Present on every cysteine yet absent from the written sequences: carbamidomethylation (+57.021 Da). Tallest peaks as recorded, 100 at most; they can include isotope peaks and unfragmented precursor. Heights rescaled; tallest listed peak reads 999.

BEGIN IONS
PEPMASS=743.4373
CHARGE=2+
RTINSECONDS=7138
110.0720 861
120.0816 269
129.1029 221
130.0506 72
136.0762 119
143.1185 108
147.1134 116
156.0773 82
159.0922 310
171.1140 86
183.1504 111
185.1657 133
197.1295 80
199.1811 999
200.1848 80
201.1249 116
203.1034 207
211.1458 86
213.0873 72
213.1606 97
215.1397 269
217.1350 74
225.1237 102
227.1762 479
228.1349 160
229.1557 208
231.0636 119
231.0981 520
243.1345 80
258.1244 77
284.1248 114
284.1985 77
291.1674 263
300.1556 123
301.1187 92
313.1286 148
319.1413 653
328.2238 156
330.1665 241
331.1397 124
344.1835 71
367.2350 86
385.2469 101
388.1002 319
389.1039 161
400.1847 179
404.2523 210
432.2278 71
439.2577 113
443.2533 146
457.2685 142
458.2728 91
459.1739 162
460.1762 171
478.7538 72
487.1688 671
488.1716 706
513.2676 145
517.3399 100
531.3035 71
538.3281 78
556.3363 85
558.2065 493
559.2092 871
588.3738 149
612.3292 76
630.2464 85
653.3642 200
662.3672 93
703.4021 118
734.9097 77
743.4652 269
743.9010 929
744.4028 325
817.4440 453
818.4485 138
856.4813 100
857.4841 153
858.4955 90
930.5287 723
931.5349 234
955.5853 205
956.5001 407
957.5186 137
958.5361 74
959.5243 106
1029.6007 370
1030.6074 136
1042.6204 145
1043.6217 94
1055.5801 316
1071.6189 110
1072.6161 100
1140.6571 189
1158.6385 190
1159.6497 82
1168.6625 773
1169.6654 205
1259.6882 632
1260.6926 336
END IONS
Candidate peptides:
  LITEVLNDALLGSK: almost certain
Error: +10.1 ppm; Intensity explained: 33%; Protein match: Pyruvate kinase (NEMVEDRAFT_v1g157664, A7RER9); Residues: 188-201; Measured neutral mass: 1484.860 Da; Termini: one end was not made by the enzyme; Stretches of unproven order: G12-S13
Fragment assignments:
y1-H2O	129.1029
y1	147.1134
a2	199.1811
a2 iso1	200.1848
b2	227.1762
int LLG	284.1985
y3	291.1674
int DAL	300.1556
b3	328.2238
int TEV	330.1665
int ITE	344.1835
y4	404.2523
b4-H2O	439.2577
int ITEV	443.2533
b4	457.2685
b4 iso1	458.2728
y5	517.3399
b5-H2O	538.3281
b5	556.3363
y6	588.3738
y7	703.4021
y8	817.4440
y8 iso1	818.4485
y9	930.5287
y9 iso1	931.5349
y10	1029.6007
y10 iso1	1030.6074
y11	1158.6385
y11 iso1	1159.6497
y12	1259.6882
y12 iso1	1260.6926

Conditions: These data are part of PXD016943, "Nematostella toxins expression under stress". The analysed material came from Nematostella vectensis. Enzyme: trypsin. The instrument was Q Exactive, and the fragmentation method was HCD.